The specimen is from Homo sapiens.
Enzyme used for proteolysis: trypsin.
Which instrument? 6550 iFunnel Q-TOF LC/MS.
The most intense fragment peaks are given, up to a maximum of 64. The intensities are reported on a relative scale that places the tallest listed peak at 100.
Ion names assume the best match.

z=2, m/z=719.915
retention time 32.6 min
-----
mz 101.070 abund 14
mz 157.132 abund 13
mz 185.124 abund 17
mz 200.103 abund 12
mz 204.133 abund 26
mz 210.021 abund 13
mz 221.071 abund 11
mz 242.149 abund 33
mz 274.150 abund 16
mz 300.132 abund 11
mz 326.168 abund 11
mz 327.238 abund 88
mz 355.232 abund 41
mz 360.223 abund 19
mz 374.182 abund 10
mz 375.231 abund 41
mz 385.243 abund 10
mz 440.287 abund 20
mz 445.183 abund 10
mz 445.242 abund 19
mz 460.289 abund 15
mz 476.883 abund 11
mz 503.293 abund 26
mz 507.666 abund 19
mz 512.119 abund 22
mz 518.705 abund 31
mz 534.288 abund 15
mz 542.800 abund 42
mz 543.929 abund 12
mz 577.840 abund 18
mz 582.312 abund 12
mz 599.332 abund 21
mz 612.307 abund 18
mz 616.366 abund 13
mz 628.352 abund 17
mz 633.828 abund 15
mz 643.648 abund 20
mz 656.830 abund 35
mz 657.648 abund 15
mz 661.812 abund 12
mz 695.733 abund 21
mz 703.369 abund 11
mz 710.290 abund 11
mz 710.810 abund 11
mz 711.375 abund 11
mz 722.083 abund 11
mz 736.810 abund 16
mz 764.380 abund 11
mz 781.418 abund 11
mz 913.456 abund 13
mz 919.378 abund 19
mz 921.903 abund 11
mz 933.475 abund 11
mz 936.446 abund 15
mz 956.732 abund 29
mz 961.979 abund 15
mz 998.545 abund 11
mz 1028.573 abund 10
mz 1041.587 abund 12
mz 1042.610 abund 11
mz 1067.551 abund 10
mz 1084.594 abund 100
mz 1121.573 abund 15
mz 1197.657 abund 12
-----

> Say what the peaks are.
204.13  y2 +GK
375.23  y3 +K[Carbamyl]
503.29  y4 +Q
1084.59  y9
542.80  y9^2
185.12  b2 +AI
242.15  b3 +G
355.23  b4 +L
534.29  y9-17^2
157.13  a2
327.24  a4
582.31  internal PEELI
101.07  Imm-Q

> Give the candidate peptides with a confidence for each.
AIGLPEELIQK[Carbamyl]GK, probable, 90%

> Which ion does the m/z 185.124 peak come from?
m/z 185.124 corresponds to b2, i.e. the first 2 residues (AI), charge 1+.

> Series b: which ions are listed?
b2, b3 and b4.

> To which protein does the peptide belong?
Fatty acid-binding protein, liver (FABP1, P07148), residues 21 to 33.